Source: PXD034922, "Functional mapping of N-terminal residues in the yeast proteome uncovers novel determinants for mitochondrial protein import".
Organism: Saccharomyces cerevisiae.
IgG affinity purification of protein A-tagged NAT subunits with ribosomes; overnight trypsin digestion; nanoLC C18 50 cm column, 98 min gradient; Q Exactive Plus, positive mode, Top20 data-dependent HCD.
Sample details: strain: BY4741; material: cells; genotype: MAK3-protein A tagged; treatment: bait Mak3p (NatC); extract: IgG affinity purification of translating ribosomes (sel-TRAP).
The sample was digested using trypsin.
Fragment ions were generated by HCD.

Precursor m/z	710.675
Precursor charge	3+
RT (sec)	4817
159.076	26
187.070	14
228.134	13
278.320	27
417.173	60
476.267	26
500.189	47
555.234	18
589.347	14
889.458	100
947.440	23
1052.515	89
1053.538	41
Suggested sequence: DADGTLVQFMYGGDAIDITK
Probability correct: 90%
Next best: none in contention
Modified residues: none; Monoisotopic mass: 2128.9987 Da; Intensity explained: 65%; Cleavages seen: 6 of 19; Source protein: DNA-directed RNA polymerase I subunit RPA190 (RPA190, P10964); Position in protein: 1040-1059; Protein's organism: Saccharomyces cerevisiae; Precursor neutral mass: 2129.003 Da
Annotation: a(2)+ 159.076; b(2)+ 187.070; VQ internal 228.134; y(4)+ 476.267; b(6)-H2O+ 555.234; y(5)+ 589.347; y(9)+ 889.458; b(9)+ 947.440; y(10)+ 1052.515